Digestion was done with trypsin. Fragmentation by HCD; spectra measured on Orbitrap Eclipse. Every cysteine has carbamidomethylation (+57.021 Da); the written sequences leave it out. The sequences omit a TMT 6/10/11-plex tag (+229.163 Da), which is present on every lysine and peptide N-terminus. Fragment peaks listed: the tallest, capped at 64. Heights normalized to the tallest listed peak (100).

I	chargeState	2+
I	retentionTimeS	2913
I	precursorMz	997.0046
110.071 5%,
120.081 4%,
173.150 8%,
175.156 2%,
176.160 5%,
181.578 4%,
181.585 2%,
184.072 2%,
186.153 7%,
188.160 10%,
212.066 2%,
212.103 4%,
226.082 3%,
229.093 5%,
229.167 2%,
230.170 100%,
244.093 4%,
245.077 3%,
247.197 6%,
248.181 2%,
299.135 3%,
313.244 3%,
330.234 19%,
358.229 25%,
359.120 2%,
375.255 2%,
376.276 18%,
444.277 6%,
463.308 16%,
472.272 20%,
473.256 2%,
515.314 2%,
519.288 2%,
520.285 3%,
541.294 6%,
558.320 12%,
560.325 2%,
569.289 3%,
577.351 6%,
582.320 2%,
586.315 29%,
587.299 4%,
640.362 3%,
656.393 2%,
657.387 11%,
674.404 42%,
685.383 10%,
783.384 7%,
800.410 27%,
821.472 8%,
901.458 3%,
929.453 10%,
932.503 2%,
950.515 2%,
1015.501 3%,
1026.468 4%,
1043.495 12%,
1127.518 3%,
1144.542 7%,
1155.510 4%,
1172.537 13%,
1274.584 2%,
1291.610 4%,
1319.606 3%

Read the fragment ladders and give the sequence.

Precursor m/z 997.0046, charge 2+, neutral mass 1991.995 Da.

Starting from water plus a proton (19.018), the y series reads from the C-terminus:
y1 376.276: +357.258 = K(+229.16)
y2 463.308: +87.032 = S
y3 577.351: +114.043 = N
y4 674.404: +97.053 = P
y5 821.472: +147.068 = F
y6 950.515: +129.043 = E
Step from the final y ion to the whole peptide (MH+): 1042.49 = a gap of unknown composition

b series, N-terminal residue first, counted from a proton (1.007):
b1 358.229: +357.222 = Q with the terminal +229.16
b2 472.272: +114.043 = N
b3 586.315: +114.043 = N
b4 685.383: +99.068 = V
b5 800.410: +115.027 = D
b6 929.453: +129.043 = E
b7 1043.495: +114.042 = N
b8 1172.537: +129.042 = E
b9 1319.606: +147.069 = F

Result: QNNVDENEFPNSK, 1991.995 Da (calculated).

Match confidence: 0.99
Annotation:
120.081 F immonium
212.103 int(PN)
226.082 int(EN-H2O)
229.093 int(NN)
230.170 cleaved tag
244.093 int(EN)
245.077 int(DE)
299.135 int(PNS)
330.234 a_1
358.229 b_1
359.120 int(DEN)
376.276 y_1
444.277 a_2
463.308 y_2
472.272 b_2
558.320 a_3
560.325 y_3-NH3
569.289 b_3-NH3
577.351 y_3
586.315 b_3
656.393 y_4-H2O
657.387 a_4
674.404 y_4
685.383 b_4
783.384 b_5-NH3
800.410 b_5
821.472 y_5
901.458 a_6
929.453 b_6
932.503 y_6-H2O
950.515 y_6
1015.501 a_7
1026.468 b_7-NH3
1043.495 b_7
1144.542 a_8
1155.510 b_8-NH3
1172.537 b_8
1291.610 y_9-NH3
1319.606 b_9